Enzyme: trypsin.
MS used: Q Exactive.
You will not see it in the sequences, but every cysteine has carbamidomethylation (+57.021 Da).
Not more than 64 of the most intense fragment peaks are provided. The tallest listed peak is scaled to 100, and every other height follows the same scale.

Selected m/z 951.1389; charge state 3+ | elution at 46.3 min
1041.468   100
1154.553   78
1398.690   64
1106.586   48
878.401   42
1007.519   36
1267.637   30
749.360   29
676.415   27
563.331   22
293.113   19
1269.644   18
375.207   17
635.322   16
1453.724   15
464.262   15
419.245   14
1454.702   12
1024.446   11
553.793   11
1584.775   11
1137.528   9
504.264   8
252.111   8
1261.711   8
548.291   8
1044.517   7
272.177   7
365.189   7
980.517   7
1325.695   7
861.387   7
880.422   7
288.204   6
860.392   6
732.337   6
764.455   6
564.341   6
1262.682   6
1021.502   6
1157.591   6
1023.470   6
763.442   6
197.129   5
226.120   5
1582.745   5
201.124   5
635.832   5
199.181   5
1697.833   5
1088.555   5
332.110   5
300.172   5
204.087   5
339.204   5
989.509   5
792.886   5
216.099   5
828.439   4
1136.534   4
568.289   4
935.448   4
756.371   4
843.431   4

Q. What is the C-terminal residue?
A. Arginine, R.

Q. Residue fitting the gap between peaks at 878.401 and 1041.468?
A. Difference 163.067, in line with tyrosine (Y) (residue mass 163.063).

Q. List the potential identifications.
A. HNLVVISDEVYEWLIYENSEMIR
Posterior probability: 0.99

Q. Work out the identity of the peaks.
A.
288.20	y2
419.25	y3
548.29	y4
635.32	y5
749.36	y6
878.40	y7
1041.47	y8
1154.55	y9
1267.64	y10
1453.72	y11
1582.75	y12
252.11	b2
365.19	b3
464.26	b4
563.33	b5
676.42	b6
763.44	b7
1007.52	b9
504.26	b9²⁺
1106.59	b10
553.79	b10²⁺
1269.64	b11
1398.69	b12
1584.78	b13
792.89	b13²⁺
1697.83	b14
732.34	y6-NH3
860.39	y7-H2O
861.39	y7-NH3
1023.47	y8-H2O
1024.45	y8-NH3
1136.53	y9-H2O
1137.53	y9-NH3
989.51	b9-H2O
1088.56	b10-H2O
201.12	internal-IS
272.18	internal-WL-CO
293.11	internal-YE
300.17	internal-WL
332.11	internal-SDE

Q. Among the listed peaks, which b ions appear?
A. b2, b3, b4, b5, b6, b7, b9, b10, b11, b12, b13 and b14.

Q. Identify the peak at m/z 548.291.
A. Ion: y4. m/z: 548.291. Corresponds to the last 4 residues (EMIR), charge 1+.

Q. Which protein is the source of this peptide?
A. 40S ribosomal protein S8 (M513_07452, A0A085M3F9), residues 930 to 952; number of other genes with the same peptide: 1.

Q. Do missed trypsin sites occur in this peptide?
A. No missed cleavages.